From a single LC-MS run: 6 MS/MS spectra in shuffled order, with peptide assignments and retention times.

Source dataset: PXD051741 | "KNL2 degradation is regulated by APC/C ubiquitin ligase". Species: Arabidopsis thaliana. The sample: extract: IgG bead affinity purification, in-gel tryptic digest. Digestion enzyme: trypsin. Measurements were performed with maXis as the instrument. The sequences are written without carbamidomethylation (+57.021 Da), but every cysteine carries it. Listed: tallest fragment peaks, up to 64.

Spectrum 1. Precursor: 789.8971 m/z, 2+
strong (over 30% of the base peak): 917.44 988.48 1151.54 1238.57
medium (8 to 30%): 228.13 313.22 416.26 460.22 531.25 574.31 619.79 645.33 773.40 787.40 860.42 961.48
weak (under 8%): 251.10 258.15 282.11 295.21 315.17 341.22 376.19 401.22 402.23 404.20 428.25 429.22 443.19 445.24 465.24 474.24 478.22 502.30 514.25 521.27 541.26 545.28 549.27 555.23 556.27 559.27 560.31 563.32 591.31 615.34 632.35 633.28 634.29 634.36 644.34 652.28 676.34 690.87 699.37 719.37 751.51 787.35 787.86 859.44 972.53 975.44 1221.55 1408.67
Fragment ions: 416.26 y3 +QIR, 645.33 y5 +ND, 773.40 y6 +Q, 860.42 y7 +S, 917.44 y8 +G, 988.48 y9 +A, 1151.54 y10 +Y, 1238.57 y11 +S, 619.79 y11(2+), 676.34 y12(2+) +I, 1408.67 y13 +G, 228.13 b3 +GLG, 341.22 b4 +I, 428.25 b5 +S, 591.31 b6 +Y, 719.37 b8 +AG, 1221.55 y11-NH3, 644.34 b7-H2O, 313.22 a4, 563.32 a6, 251.10 SY internal, 258.15 GIS internal
Call: GLGISYAGSQNDQIR, probability 99%
Retention time: 36.2 min

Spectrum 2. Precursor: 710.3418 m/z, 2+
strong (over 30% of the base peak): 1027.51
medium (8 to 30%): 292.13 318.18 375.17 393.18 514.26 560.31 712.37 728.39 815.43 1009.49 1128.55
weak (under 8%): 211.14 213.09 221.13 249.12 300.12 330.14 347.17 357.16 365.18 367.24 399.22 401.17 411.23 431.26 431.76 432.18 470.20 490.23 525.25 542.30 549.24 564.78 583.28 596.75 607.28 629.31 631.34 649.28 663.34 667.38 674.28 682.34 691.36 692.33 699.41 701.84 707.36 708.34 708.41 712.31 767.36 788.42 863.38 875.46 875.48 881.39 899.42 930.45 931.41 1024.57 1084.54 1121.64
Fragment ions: 318.18 y3 +GNK, 431.26 y4 +L, 560.31 y5 +E, 631.34 y6 +A, 728.39 y7 +P, 815.43 y8 +S, 930.45 y9 +D, 1027.51 y10 +P, 514.26 y10(2+), 1128.55 y11 +T, 564.78 y11(2+), 292.13 b3 +SGF, 393.18 b4 +T, 490.23 b5 +P, 542.30 y5-H2O, 1009.49 y10-H2O, 629.31 y12-H2O(2+), 375.17 b4-H2O, 674.28 b7-H2O, 365.18 a4, 701.84 precursor-NH3(2+), 213.09 PD internal, 221.13 FT-CO internal, 249.12 FT internal, 300.12 PDS internal, 401.17 TPDS internal, 411.23 PAEL internal
Call: SGFTPDSPAELGNK, probability 99%
Retention time: 35.5 min

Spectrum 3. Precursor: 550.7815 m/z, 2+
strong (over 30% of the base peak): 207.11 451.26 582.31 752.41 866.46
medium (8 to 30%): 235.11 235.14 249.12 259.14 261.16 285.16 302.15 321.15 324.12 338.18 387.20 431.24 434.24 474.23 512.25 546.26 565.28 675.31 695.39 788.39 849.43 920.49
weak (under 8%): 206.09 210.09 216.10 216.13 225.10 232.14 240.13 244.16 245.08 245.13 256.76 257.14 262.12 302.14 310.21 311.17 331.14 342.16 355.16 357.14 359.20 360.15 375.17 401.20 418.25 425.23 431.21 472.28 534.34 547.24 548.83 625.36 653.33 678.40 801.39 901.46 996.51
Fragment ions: 338.18 y2 +YR, 451.26 y3 +L, 582.31 y4 +M, 695.39 y5 +I, 752.41 y6 +G, 866.46 y7 +N, 235.11 b2 +SF, 434.24 y3-NH3, 565.28 y4-NH3, 849.43 y7-NH3, 331.14 b3-H2O, 207.11 a2, 321.15 a3, 245.13 IM internal, 262.12 FN internal, 285.16 NGI internal, 302.15 GIM internal
Call: SFNGIMLYR, probability 99%
Retention time: 44.2 min

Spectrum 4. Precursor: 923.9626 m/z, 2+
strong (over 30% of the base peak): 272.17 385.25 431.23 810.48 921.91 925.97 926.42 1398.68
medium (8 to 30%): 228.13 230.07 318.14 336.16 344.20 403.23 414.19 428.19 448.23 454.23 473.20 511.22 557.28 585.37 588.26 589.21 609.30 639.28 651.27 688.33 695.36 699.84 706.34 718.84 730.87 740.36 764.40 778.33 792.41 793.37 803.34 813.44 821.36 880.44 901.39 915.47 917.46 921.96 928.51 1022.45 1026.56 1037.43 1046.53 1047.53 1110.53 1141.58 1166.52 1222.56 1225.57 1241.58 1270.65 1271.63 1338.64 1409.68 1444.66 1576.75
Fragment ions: 272.17 y2 +PR, 385.25 y3 +I, 585.37 y5 +SL, 810.48 y7 +PQ, 1026.56 y9 +TD, 1141.58 y10 +D, 1270.65 y11 +E, 1398.68 y12 +Q, 699.84 y12(2+), 880.44 y15(2+) +FTI, 336.16 b3 +SFT, 706.34 b6 +IQE, 821.36 b7 +D, 1037.43 b9 +TD, 318.14 b3-H2O, 431.23 b4-H2O, 688.33 b6-H2O, 803.34 b7-H2O, 1444.66 b13-H2O, 793.37 a7, 915.47 precursor-NH3(2+)
Call: SFTIQEDTDPQSLIPR, probability 99%
Retention time: 54.5 min

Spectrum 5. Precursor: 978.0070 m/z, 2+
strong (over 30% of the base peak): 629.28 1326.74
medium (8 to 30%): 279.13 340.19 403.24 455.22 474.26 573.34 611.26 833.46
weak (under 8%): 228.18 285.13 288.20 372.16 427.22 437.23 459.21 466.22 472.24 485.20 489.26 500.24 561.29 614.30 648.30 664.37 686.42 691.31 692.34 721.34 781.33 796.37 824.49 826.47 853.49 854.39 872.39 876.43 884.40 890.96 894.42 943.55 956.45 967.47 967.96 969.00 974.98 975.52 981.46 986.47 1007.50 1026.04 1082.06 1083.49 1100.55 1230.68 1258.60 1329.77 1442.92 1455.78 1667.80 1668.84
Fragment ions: 288.20 y2 +IR, 403.24 y3 +D, 474.26 y4 +A, 573.34 y5 +V, 686.42 y6 +L, 943.55 y9 +ASV, 1326.74 y13, 1455.78 y14 +E, 833.46 y16(2+) +PL, 890.96 y17(2+) +D, 500.24 b5, 629.28 b6 +E, 884.40 b9 +PGT, 1083.49 b11 +QA, 1667.80 b17, 611.26 b6-H2O, 969.00 precursor-H2O(2+), 340.19 PLE internal, 455.22 DPLE internal
Call: SSDPLEPGTQASVLVADIR, probability 99%
Retention time: 55.3 min

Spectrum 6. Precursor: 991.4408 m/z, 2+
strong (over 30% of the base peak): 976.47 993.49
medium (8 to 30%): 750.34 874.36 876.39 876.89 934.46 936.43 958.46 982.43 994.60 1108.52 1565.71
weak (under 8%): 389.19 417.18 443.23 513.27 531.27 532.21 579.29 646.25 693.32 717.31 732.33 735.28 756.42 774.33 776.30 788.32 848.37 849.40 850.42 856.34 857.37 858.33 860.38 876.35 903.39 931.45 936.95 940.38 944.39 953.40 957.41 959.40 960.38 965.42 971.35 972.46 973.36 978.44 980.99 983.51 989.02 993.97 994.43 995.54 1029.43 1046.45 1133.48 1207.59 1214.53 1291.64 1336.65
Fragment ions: 693.32 y8, 750.34 y9 +G, 849.40 y10 +V, 936.43 y11 +S, 1108.52 y13 +TA, 1207.59 y14 +V, 1336.65 y15 +E, 1565.71 y17 +N[+0.9840]N, 876.39 y19(2+) +GE, 417.18 b4, 532.21 b5 +N[+0.9840], 646.25 b6 +N, 874.36 b8 +EV, 1046.45 b10 +TA, 1133.48 b11 +S, 732.33 y9-H2O, 856.34 b8-H2O, 957.41 b9-H2O, 1029.43 b10-NH3, 1214.53 b12-H2O, 389.19 a4, 982.43 precursor-H2O(2+), 876.89 y19(2+) 13C
Call: MVGEN[+0.9840]NEVTASVGGGSSGNSK, probability 85%; MVGENN[+0.9840]EVTASVGGGSSGNSK, probability 10%
Same sequence; the site is what is uncertain.
Retention time: 32.4 min